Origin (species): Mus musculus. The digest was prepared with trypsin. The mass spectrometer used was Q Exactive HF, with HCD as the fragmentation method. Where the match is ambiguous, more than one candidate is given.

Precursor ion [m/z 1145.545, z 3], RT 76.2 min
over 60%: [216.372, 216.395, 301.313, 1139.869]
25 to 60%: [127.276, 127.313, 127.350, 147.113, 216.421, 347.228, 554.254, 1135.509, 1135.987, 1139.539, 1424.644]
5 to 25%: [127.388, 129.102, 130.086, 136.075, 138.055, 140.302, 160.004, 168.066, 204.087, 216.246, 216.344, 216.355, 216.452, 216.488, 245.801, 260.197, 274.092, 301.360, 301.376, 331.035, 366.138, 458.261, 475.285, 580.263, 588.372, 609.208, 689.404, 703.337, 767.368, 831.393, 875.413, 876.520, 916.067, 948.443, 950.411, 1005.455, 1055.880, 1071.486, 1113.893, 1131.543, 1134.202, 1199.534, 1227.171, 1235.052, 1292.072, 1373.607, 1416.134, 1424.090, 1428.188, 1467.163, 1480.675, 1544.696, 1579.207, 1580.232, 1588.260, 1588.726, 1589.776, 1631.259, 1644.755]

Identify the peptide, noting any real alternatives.
1) RMYEQQRDNLAQQSFNMEQANYTIQSLK | firm, 99%

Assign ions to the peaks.
y1-H2O 129.10 | y1-NH3 130.09 | immonium Y 136.08 | y1 147.11 | y2 260.20 | y3 347.23 | y4-NH3 458.26 | y4 475.29 | b8++ 554.25 | b4 580.26 | y5 588.37 | b11++ 703.34 | b12++ 767.37 | b13++ 831.39 | b15++ 948.44 | b16++ 1005.46 | b18++ 1135.51 | precursor-H2O+++ 1139.54 | precursor-NH3+++ 1139.87 | b19++ 1199.53 | b20++ 1235.05 | b21++ 1292.07 | b22++ 1373.61 | y24++ 1428.19 | b24++ 1480.68 | b25++ 1544.70 | b26-H2O++ 1579.21 | y27-NH3++ 1631.26 | b27++ 1644.76

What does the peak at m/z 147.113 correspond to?
The ion observed at m/z 147.113 is y1. It represents the last residue (K), charge 1+.

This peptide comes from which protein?
Charged multivesicular body protein 5 (Chmp5, Q9D7S9), residues 73 to 100.

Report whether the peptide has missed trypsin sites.
Number missed: 2, directly after R1 and R7.

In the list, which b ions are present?
b4, b8, b11, b12, b13, b15, b16, b18, b19, b20, b21, b22, b24, b25 and b27.